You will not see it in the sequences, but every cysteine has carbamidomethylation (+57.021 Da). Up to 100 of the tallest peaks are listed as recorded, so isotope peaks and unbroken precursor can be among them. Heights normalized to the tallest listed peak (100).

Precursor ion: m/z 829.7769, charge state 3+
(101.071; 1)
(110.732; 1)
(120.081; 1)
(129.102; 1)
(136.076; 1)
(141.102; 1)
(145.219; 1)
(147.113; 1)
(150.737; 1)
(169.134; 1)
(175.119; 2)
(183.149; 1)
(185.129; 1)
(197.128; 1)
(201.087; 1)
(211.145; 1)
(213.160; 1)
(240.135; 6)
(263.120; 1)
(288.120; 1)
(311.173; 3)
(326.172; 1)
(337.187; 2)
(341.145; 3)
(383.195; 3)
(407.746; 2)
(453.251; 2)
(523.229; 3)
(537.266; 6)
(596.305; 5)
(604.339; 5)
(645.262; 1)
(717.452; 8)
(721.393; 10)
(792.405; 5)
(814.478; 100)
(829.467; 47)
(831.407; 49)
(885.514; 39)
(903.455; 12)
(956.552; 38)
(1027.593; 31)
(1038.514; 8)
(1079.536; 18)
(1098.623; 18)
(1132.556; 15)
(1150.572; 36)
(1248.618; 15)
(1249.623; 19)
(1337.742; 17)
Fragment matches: 101.071 Q immonium, 169.134 int PV-CO, 175.119 y1, 183.149 int PL-CO, 197.128 int PV, 201.087 b2, 211.145 int PL, 240.135 int AAP, 288.120 b3, 311.173 int AAAP, 341.145 b4-H2O, 383.195 int PVAD, 407.746 y7++, 537.266 b6-H2O, 604.339 y5, 814.478 y7, 885.514 y8, 956.552 y9, 1027.593 y10, 1079.536 b12, 1098.623 y11, 1132.556 b13-H2O, 1150.572 b13, 1337.742 y14
Candidates:
1) EASAPVPVADAAAPAAAAAAPLSLTQR: 0.90
Modified residues: none
Monoisotopic mass: 2486.3129 Da
Backbone bonds with an ion: 11 of 26
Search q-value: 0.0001
Measured neutral mass: 2486.309 Da
Order taken from the database: E1-A2, A4-A12, P14-A16, P21-L22, S23-Q26

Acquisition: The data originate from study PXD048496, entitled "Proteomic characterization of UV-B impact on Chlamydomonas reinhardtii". The sample was sourced from Chlamydomonas reinhardtii. Sample details: material: cells, membrane-enriched pellet; treatment: control (UV-B blocked); time: 16 h; medium: High Salt Medium. For digestion, trypsin was used. Data were collected on Q Exactive HF.